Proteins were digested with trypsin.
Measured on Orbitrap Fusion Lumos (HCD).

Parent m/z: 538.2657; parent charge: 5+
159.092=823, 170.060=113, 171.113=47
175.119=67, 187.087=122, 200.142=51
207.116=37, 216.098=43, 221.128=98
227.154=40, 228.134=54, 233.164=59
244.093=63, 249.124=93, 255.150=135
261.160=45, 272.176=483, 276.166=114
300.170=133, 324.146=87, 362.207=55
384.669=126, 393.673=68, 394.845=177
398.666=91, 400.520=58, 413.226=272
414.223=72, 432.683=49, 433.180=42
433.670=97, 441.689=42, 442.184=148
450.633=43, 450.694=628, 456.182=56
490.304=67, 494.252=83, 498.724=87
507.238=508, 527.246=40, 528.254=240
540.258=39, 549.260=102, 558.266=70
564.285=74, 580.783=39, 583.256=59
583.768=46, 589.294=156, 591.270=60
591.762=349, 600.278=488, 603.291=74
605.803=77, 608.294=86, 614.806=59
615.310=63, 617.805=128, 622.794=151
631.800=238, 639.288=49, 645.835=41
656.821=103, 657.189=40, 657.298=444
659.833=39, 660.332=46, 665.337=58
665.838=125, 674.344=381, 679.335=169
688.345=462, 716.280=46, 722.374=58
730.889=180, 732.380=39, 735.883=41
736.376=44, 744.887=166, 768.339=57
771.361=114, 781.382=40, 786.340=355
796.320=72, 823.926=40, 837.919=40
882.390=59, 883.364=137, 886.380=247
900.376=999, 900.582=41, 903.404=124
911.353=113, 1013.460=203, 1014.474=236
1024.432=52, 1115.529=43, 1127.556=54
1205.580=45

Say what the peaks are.
ion	m/z
y1 +R	175.119
y2 +T	276.166
y3 +H	413.226
y3²⁺	207.116
y4 +D	528.254
y5 +E	657.298
y6 +E	786.340
y6²⁺	393.673
y7 +N	900.376
y7²⁺	450.694
y8 +I	1013.460
y8²⁺	507.238
y9²⁺ +W	600.278
y9³⁺	400.520
y10²⁺ +I	656.821
b2 +GI	171.113
b4 +WH	494.252
b5 +N	608.294
b6 +Y	771.361
b7 +D	886.380
b8 +K	1014.474
b9 +T	1115.529
b9²⁺	558.266
b10²⁺ +F	631.800
b11²⁺ +L	688.345
b12²⁺ +I	744.887
b13²⁺ +W	837.919
y5-H2O	639.288
y6-H2O	768.339
y6-H2O²⁺	384.669
y7-NH3	883.364
y7-H2O²⁺	441.689
y7-NH3²⁺	442.184
y8-NH3²⁺	498.724
y9-NH3²⁺	591.762
b5-NH3	591.270
b9-H2O²⁺	549.260
b10-H2O²⁺	622.794
b11-H2O²⁺	679.335
b12-H2O²⁺	735.883
b12-NH3²⁺	736.376
internal NE-CO	216.098
internal TF-CO	221.128
internal IN	228.134
internal FL-CO	233.164
internal NE	244.093
internal TF	249.124
internal FL	261.160
internal IW-CO	272.176
internal IW	300.170
internal WH	324.146
internal TFL	362.207
internal KTFL	490.304
immonium W	159.092

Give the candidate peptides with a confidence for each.
GIWHNYDKTFLIWINEEDHTR
Confidence: confident

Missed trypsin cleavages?
Yes, 1; the enzyme did not cut after K8.

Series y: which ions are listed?
y1, y2, y3, y4, y5, y6, y7, y8, y9 and y10.